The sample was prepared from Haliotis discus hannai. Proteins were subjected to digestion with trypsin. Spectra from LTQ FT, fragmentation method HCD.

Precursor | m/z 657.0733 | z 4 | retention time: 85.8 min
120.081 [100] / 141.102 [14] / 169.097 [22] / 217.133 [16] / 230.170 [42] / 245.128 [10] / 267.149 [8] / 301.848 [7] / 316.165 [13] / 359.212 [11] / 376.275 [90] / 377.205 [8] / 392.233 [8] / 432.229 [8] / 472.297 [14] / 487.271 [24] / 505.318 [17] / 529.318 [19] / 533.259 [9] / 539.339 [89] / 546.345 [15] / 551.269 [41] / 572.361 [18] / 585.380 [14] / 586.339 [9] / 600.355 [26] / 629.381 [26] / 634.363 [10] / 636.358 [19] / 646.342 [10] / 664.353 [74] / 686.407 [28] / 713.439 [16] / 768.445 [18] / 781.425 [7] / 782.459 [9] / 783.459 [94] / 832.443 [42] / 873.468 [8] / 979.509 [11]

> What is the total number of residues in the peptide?
Peptide length = 19 residues.

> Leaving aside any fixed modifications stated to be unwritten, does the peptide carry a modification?
Yes, modified as follows: a TMT 6/10/11-plex tag on the N-terminus, oxidation on M1 and a TMT 6/10/11-plex tag on K19.

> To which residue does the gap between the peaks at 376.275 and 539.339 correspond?
With a residue mass of 163.063, tyrosine (Y) matches the gap of 163.064.

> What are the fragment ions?
mz,ion
376.275,y1
539.339,y2
686.407,y3
783.459,y4
392.233,y4^2
377.205,b1
551.269,b3
664.353,b4
832.443,b6
979.509,b7
487.271,b3-64
533.259,b3-18
600.355,b4-64
646.342,b4-18
768.445,b6-64
636.358,a4
141.102,int(PA-28)
169.097,int(PA)
217.133,int(PF-28)
245.128,int(PF)
316.165,int(PAF)
120.081,immonium F
230.170,tag ion

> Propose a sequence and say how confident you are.
[TMT6plex]-M[Oxidation]SSIPAFFGDDSNNNPFYK[TMT6plex]
Match probability: 99%
Lower-ranked matches: none

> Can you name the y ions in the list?
y1, y2, y3 and y4.

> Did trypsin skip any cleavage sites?
No missed sites.

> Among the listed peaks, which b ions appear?
b1, b3, b4, b6 and b7.